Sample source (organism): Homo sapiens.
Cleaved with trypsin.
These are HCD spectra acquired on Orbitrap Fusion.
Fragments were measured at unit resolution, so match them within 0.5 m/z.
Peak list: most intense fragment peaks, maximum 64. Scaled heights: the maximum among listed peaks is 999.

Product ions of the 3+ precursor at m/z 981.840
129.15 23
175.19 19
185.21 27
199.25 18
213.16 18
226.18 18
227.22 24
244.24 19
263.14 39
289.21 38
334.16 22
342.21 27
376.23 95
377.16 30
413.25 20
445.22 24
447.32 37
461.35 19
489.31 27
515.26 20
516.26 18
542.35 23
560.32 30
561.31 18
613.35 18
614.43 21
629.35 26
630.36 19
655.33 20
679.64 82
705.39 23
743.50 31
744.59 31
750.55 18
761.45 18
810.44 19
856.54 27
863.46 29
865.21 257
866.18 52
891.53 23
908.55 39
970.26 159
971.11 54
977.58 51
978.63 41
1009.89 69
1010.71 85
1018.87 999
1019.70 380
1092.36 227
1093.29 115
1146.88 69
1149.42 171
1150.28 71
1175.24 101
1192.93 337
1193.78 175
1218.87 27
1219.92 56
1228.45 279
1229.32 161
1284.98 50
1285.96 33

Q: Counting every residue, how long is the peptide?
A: The peptide is 27 residues long.

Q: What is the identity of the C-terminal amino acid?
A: Arginine, written R.

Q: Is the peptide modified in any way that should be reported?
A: Nope.

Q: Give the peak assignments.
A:
b2+ 263.14
y2+ 289.21
b3+ 376.23
b3+ isotope 377.16
b4+ 489.31
b5-H2O+ 542.35
b5+ 560.32
b6-H2O+ 629.35
y19+++ 679.64
y13++ 744.59
y16++ 865.21
b8-NH3+ 891.53
b8+ 908.55
y18++ 970.26
y19++ 1018.87
y20++ or b21-H2O++ 1092.36
y21++ 1149.42
y22++ 1192.93
y23++ 1228.45
y24++ 1284.98

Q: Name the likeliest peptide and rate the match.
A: FDLLASNFPPLPGSSSRMPGELVLENR
Conf.: 99%

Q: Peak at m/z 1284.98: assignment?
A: m/z 1284.98 = y24++; the last 24 residues (LASNFPPLPGSSSRMPGELVLENR), charge 2+.

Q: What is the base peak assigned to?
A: Ion: y19++. m/z: 1018.87. Corresponds to the last 19 residues (PPLPGSSSRMPGELVLENR), charge 2+.

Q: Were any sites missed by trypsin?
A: 1, C-terminal to R17.

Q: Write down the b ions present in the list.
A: b2, b3, b4, b5 and b8.